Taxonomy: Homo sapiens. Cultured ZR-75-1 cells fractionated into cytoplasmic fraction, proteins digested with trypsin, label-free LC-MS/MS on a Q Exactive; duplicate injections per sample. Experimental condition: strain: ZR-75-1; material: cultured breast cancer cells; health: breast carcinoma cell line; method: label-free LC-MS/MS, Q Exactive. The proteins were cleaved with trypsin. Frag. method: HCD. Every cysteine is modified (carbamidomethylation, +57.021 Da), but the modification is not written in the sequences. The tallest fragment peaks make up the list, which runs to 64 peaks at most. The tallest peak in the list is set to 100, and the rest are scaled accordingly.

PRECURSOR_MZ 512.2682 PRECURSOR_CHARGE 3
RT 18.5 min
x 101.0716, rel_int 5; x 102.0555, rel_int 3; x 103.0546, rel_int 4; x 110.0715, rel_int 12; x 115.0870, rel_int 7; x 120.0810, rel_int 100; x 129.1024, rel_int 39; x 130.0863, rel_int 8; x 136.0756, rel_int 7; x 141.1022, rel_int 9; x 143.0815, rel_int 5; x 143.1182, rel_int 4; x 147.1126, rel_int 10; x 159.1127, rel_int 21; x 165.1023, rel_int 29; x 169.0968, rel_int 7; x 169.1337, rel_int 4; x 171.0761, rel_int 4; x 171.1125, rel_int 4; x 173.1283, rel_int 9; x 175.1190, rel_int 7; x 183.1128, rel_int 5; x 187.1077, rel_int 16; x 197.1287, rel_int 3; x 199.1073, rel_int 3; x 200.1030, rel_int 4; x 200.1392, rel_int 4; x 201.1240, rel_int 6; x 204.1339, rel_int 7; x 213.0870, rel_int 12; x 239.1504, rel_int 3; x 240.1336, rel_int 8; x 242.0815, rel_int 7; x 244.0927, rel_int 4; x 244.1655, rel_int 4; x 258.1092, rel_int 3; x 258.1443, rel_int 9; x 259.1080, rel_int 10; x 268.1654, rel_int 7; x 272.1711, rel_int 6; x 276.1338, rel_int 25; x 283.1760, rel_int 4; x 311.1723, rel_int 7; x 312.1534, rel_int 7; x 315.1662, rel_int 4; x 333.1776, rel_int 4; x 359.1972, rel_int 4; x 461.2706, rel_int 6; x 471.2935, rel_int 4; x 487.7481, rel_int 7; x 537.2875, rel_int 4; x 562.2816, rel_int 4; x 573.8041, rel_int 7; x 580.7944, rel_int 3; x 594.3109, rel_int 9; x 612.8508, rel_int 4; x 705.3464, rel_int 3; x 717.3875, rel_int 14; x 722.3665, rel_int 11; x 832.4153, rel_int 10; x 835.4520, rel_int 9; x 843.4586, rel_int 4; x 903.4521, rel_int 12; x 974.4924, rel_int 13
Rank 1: FQVSVAADGAQKEGK, 0.99
Elemental formula: C66H107N19O23; Theoretical neutral mass: 1533.7787 Da; Mass error: +2.6 ppm; Share of listed intensity explained: 59%; Bonds covered: 11 of 14; From protein: Serine/threonine-protein kinase WNK1 (WNK1, Q9H4A3); Location: 1860-1874; Residues whose order the peaks leave open: F1-Q2, G9-Q11
Identified fragments:
101.0716  imm(Q)
102.0555  imm(E)
115.0870  AA-CO internal
120.0810  imm(F)
129.1024  y1-H2O
130.0863  y1-NH3
143.0815  AA internal
143.1182  VA-CO internal
147.1126  y1
171.1125  VA internal
187.1077  y2-NH3
200.1030  AQ internal
204.1339  y2
240.1336  KE-H2O internal
244.0927  ADG internal
258.1092  AAD internal
258.1443  KE internal
259.1080  b2-NH3
276.1338  b2
315.1662  y3-H2O
333.1776  y3
359.1972  y7^2
461.2706  y4
487.7481  y10^2
537.2875  y11^2
580.7944  y12^2
717.3875  y7
832.4153  y8
903.4521  y9
974.4924  y10